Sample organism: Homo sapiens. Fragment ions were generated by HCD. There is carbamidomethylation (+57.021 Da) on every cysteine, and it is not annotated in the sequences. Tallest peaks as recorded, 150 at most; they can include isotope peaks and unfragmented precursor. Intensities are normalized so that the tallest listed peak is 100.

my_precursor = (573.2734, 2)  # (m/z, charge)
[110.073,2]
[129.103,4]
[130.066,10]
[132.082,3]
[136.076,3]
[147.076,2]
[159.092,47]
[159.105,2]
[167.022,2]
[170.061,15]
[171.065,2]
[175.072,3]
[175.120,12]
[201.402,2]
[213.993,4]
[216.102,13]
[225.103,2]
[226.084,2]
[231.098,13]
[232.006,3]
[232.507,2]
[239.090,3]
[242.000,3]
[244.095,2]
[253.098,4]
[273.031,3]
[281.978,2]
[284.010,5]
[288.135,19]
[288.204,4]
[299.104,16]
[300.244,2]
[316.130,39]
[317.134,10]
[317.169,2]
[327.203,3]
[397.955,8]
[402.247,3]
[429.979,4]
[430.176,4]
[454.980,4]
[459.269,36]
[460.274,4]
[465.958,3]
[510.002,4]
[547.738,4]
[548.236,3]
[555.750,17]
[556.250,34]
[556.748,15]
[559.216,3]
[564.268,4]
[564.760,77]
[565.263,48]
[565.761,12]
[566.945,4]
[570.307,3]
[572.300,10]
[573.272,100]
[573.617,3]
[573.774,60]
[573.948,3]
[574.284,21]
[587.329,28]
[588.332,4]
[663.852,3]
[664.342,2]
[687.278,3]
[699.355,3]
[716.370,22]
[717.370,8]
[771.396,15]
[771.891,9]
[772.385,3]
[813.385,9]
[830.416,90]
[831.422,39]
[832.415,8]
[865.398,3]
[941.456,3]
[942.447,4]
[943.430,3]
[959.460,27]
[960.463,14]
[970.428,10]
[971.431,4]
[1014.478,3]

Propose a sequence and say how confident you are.
WENEQGNLR (near certain)

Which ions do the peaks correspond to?
m/z 175.120: y1
m/z 288.204: y2
m/z 402.247: y3
m/z 459.269: y4
m/z 587.329: y5
m/z 716.370: y6
m/z 830.416: y7
m/z 959.460: y8
m/z 316.130: b2
m/z 430.176: b3
m/z 559.216: b4
m/z 687.278: b5
m/z 570.307: y5-NH3
m/z 813.385: y7-NH3
m/z 941.456: y8-H2O
m/z 288.135: a2
m/z 564.268: parent-H2O++
m/z 564.760: parent-NH3++
m/z 573.272: parent++
m/z 226.084: internal-EN-H2O
m/z 244.095: internal-EN
m/z 159.092: Imm-W
m/z 317.134: b2 isotope
m/z 460.274: y4 isotope
m/z 565.263: parent-NH3++ isotope
m/z 565.761: parent-NH3++ 2nd isotope
m/z 573.774: parent++ isotope
m/z 588.332: y5 isotope
m/z 717.370: y6 isotope
m/z 831.422: y7 isotope
m/z 960.463: y8 isotope

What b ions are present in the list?
b2, b3, b4 and b5.

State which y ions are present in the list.
y1, y2, y3, y4, y5, y6, y7 and y8.

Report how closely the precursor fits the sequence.
Against the calculated m/z of 573.2703, the error is +5.3 ppm.

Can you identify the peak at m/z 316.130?
Peak m/z 316.130 -> b2: the first 2 residues (WE), charge 1+.